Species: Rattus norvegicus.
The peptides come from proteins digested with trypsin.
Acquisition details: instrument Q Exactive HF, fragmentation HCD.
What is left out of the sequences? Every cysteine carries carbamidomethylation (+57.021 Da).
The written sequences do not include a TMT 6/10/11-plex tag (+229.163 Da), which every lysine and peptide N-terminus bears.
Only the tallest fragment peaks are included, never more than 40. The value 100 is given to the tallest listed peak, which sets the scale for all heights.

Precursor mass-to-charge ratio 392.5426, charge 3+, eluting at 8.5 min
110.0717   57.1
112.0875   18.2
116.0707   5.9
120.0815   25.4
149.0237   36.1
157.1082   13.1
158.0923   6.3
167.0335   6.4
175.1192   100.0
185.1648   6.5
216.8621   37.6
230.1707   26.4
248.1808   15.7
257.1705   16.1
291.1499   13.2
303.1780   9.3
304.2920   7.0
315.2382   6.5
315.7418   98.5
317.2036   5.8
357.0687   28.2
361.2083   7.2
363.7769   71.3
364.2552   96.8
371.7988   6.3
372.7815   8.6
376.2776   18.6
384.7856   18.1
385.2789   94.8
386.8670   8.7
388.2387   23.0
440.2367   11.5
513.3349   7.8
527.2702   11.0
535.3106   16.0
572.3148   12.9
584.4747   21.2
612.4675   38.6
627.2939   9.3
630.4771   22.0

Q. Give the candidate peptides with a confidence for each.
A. SAFNSHQR
P(correct): 99%

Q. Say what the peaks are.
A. 175.1192 (y1), 303.1780 (y2), 440.2367 (y3), 527.2702 (y4), 317.2036 (b1), 388.2387 (b2), 535.3106 (b3), 157.1082 (y1-H2O), 158.0923 (y1-NH3), 386.8670 (prec-NH3³⁺), 110.0717 (H immonium), 112.0875 (R-NH3 immonium), 120.0815 (F immonium), 230.1707 (intact tag)